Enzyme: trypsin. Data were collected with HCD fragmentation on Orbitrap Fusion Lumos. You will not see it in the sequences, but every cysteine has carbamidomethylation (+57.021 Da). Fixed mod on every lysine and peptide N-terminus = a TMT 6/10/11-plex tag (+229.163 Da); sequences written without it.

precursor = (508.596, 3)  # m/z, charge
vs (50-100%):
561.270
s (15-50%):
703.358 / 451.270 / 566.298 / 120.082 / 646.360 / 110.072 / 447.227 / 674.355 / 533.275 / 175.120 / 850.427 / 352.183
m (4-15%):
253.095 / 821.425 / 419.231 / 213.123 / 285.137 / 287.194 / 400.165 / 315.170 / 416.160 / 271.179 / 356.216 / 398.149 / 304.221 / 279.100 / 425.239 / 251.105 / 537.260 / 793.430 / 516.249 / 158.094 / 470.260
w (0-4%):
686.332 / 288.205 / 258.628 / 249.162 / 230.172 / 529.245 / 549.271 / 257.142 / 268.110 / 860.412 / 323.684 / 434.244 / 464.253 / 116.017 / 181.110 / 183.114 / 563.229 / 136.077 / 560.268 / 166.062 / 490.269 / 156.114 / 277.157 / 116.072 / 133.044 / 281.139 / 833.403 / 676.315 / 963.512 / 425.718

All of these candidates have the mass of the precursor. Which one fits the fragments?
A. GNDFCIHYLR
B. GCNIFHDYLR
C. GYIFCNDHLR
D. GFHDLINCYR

B, GCNIFHDYLR. Count of matched b and y ions: 5 for A, 15 for B, 3 for C and 2 for D.

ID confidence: 99%
Fragment ions: 561.270 -> b3, 703.358 -> y5, 451.270 -> y3, 566.298 -> y4, 120.082 -> imm(F), 646.360 -> a4, 110.072 -> imm(H), 447.227 -> b2, 674.355 -> b4, 533.275 -> a3, 175.120 -> y1, 850.427 -> y6, 352.183 -> y5^2, 253.095 -> internal HD, 821.425 -> b5, 419.231 -> a2, 285.137 -> internal FH, 287.194 -> b1, 400.165 -> internal FHD, 416.160 -> internal HDY, 271.179 -> y2-NH3, 279.100 -> internal DY, 251.105 -> internal DY-CO, 537.260 -> b7^2, 793.430 -> a5, 158.094 -> y1-NH3, 686.332 -> y5-NH3, 288.205 -> y2, 249.162 -> internal YL-CO, 230.172 -> whole tag, 529.245 -> internal HDYL, 549.271 -> y4-NH3, 257.142 -> internal FH-CO, 434.244 -> y3-NH3, 563.229 -> internal FHDY, 136.077 -> imm(Y), 277.157 -> internal YL, 133.044 -> imm(C(cam)), 833.403 -> y6-NH3, 963.512 -> y7, 425.718 -> y6^2